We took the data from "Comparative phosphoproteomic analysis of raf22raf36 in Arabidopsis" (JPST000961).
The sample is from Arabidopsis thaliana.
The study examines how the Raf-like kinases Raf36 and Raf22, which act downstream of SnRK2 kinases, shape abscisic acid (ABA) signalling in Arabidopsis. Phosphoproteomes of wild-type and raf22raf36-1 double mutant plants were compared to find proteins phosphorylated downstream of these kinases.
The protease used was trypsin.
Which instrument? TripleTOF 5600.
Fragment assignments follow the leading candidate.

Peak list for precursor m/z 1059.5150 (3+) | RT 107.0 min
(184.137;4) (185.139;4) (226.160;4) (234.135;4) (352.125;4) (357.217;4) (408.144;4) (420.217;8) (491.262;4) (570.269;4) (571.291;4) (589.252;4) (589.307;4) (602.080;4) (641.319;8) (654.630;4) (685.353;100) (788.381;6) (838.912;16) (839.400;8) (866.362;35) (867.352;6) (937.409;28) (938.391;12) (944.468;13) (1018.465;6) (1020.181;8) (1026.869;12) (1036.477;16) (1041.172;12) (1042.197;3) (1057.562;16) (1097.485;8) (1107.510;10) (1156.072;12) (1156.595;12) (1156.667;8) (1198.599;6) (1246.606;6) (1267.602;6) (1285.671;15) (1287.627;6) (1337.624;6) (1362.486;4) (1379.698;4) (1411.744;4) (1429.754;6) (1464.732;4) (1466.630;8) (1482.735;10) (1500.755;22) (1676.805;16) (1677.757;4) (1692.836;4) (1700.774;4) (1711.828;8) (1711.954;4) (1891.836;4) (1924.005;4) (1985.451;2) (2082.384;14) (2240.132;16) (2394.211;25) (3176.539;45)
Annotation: 352.125 VAT[+79.9663] internal; 357.217 b4; 420.217 y9-H3PO4 2+; 641.319 PITEEA internal; 685.353 y7; 788.381 b9; 866.362 y8; 937.409 y9; 944.468 b11; 1018.465 y10-H2O; 1026.869 parent-H3PO4 3+; 1036.477 y10; 1057.562 b12; 1107.510 y11; 1267.602 y13-H3PO4; 1285.671 b14; 1466.630 y14; 1482.735 b17-H2O; 1500.755 b17; 1676.805 y16; 1891.836 y19; 2240.132 b24; 2394.211 b26-H3PO4; 3176.539 parent
Top hit: ISGVSAEGSGVIVEGSAPITEEAVAT[+79.9663]PPAADSK
Confidence: 90%
PTMs: phosphorylation on T26 | Precursor error: +1.8 ppm | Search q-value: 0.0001 | Measured neutral mass: 3175.523 Da | Order not fixed by the main ion series: I1-V4, S5-S9, G10-V11, V13-E14, G15-A17, P18-I19, T20-E22, P27-K33